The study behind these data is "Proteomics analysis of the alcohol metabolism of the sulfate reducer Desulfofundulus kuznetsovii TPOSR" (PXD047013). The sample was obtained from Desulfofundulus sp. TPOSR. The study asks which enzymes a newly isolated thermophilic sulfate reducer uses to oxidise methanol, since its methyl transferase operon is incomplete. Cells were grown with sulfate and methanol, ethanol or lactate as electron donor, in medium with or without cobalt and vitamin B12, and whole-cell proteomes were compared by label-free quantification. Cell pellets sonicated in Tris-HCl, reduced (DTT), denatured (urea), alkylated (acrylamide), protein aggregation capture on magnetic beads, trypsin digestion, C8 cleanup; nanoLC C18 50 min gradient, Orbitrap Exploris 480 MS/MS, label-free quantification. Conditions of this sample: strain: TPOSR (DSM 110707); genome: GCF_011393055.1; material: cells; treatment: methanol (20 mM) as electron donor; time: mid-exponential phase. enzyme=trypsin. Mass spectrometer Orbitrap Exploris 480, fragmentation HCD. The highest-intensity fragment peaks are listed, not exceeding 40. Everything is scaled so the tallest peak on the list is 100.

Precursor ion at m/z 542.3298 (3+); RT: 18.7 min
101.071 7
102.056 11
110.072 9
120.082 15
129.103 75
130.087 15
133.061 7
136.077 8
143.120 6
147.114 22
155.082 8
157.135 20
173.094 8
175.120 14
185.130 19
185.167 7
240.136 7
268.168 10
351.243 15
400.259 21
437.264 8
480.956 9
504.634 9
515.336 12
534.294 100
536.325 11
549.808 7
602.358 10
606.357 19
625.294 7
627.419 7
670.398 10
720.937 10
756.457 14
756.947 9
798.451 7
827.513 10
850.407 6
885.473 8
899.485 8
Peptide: LATKLAAEAEKVPGVK
Est. probability: 99%
Other candidates: none in contention
Modifications: none
Monoisotopic mass: 1623.9560 Da
Precursor error: +7.1 ppm
Share of listed intensity explained: 51%
Cleavages seen: 10 of 15
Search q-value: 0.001
Source protein: Sporulation lipoprotein, YhcN/YlaJ family (SAMN02745219_00044, A0A1M6A7M8)
Order taken from the database: A6-E8, K11-V12, P13-V15
Labelled peaks: 129.103 y1-H2O+ | 147.114 y1+ | 400.259 y4+ | 157.135 a2+ | 185.130 b2+ | 606.357 y12++ | 130.087 y1-NH3+ | 756.457 y7+ | 102.056 imm(E) | 536.325 precursor-H2O+++ | 670.398 y13++ | 720.937 y14++ | 268.168 b3-H2O+ | 827.513 y8+ | 480.956 y14+++ | 504.634 y15+++ | 549.808 y11++ | 627.419 y6+